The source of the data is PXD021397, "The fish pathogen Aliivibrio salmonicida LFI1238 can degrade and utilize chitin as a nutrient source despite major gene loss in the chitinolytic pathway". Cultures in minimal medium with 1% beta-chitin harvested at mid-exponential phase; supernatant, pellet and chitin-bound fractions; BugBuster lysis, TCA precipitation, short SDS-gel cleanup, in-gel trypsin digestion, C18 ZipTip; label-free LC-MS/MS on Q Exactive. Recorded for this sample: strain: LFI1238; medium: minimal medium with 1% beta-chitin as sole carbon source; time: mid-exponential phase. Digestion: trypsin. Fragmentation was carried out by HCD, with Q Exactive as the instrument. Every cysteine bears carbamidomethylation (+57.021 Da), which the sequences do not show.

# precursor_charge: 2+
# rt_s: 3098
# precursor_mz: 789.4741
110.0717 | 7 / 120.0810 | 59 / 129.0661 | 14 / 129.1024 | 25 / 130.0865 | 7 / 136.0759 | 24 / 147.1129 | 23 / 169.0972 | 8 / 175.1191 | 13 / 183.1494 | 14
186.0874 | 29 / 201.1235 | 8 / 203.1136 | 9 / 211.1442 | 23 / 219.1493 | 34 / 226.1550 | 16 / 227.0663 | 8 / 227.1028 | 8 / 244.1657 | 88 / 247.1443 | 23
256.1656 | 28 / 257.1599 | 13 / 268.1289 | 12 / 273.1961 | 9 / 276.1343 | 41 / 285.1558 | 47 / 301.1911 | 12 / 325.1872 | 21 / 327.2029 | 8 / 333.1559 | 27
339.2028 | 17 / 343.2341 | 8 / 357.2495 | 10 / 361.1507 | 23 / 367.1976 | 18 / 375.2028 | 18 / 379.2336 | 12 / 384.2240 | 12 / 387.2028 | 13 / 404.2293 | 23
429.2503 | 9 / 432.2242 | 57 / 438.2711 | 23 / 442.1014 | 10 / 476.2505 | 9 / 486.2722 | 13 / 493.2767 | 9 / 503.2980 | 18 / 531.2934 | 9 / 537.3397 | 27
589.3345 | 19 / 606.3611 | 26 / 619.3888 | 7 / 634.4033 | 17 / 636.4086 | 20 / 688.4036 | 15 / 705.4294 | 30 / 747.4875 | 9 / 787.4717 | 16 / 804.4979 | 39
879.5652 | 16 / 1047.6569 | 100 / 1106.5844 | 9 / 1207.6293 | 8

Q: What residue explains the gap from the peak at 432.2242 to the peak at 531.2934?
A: With a residue mass of 99.0684, valine (V) matches the gap of 99.0692.

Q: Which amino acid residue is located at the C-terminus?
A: Lysine, written K.

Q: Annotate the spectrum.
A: 120.08 imm(F) | 129.10 y1-H2O | 130.09 y1-NH3 | 147.11 y1 | 219.15 a2 | 226.16 y2-H2O | 244.17 y2 | 247.14 b2 | 285.16 int(QGV) | 325.19 int(PLN) | 327.20 int(NLV) | 333.16 int(FQG) | 343.23 y3 | 375.20 b3 | 379.23 int(PAPL) | 404.23 a4 | 432.22 b4 | 438.27 int(PLNL) | 493.28 int(PAPLN) | 503.30 a5 | 531.29 b5 | 537.34 int(PLNLV) | 606.36 int(PAPLNL) | 636.41 int(PLNLVV) | 879.57 y8 | 1047.66 y10

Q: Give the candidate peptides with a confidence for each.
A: VFQGVPAPLNLVVPK (firm, 99%)
Likely also present: YPETAALVADMTDDEIFALKR (3+), giving 175.12 y1 | 634.40 y5 | 747.49 y6 | 1106.58 y9 | 1207.63 y10